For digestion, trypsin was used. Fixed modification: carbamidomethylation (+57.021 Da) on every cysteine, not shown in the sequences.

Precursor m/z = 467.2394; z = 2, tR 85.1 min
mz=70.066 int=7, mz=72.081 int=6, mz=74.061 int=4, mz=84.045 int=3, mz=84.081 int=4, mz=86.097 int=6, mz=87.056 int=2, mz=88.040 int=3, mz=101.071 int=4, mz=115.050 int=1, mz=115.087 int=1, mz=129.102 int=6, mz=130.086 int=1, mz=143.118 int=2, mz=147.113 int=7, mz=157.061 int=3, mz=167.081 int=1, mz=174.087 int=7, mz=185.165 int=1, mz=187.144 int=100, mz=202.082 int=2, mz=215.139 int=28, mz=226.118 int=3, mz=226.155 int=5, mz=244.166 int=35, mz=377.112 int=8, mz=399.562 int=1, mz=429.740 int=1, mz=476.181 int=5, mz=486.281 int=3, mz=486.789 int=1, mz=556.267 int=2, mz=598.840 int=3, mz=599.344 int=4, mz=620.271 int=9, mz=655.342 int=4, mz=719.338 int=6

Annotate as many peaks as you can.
{"147.113": "y1", "244.166": "y2", "620.271": "y5", "719.338": "y6", "215.139": "b2", "129.102": "y1-H2O", "130.086": "y1-NH3", "226.155": "y2-H2O", "655.342": "y6-CH4SO", "74.061": "a1", "187.144": "a2", "377.112": "internal-NM(ox)D", "476.181": "internal-VNM(ox)D", "70.066": "P immonium", "72.081": "V immonium", "84.081": "K-NH3 immonium", "86.097": "L/I immonium", "87.056": "N immonium", "88.040": "D immonium"}

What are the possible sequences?
TLVNM(ox)DPK
Posterior probability: 99%